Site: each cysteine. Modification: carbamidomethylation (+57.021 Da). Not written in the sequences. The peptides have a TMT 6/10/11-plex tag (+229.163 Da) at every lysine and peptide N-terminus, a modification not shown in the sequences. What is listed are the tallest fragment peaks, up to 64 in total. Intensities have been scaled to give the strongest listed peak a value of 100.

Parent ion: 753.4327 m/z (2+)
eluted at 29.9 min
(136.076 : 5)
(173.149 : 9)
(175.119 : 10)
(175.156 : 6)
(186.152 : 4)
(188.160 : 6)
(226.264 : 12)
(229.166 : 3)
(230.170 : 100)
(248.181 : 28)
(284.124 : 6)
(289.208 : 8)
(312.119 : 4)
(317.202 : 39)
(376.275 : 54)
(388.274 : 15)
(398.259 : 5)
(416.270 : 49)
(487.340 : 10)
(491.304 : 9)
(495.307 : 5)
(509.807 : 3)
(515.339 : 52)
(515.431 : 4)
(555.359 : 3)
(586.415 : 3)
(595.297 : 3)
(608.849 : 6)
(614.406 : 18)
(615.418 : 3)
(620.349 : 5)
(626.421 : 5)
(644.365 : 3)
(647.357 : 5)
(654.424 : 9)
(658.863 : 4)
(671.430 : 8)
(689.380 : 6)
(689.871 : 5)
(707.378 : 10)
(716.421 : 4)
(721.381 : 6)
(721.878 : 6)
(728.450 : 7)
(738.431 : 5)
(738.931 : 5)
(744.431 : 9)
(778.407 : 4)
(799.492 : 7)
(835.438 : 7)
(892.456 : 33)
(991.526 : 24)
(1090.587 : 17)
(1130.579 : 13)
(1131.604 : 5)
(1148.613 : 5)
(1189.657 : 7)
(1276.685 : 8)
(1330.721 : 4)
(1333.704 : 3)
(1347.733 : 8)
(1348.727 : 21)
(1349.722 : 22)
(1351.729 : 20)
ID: SVVVGGASEDK
How sure: 0.99
Mods: only the fixed ones
Elemental formula: C59[13C]8H114N14[15N]2O22
Calculated monoisotopic mass: 1504.8503 Da
Mass error: +0.4 ppm
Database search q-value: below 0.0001
Protein's organism: Homo sapiens
Peak annotations:
* 376.275 = y1
* 491.304 = y2
* 620.349 = y3
* 707.378 = y4
* 778.407 = y5
* 835.438 = y6
* 892.456 = y7
* 991.526 = y8
* 1090.587 = y9
* 1189.657 = y10
* 317.202 = b1
* 416.270 = b2
* 515.339 = b3
* 614.406 = b4
* 671.430 = b5
* 728.450 = b6
* 799.492 = b7
* 1130.579 = b10
* 398.259 = b2-H2O
* 289.208 = a1
* 388.274 = a2
* 487.340 = a3
* 586.415 = a4
* 744.431 = parent-H2O(2+)
* 230.170 = whole tag

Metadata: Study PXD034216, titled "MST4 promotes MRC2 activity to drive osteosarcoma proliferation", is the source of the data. This sample is of Homo sapiens origin. Experimental condition: strain: SaOS-2; material: osteosarcoma cells; tmt mix: MST4 overexpression and empty vector control, three replicates each. Proteins were cut into peptides with trypsin. The mass spectrometer used was Orbitrap Fusion, with HCD as the fragmentation method.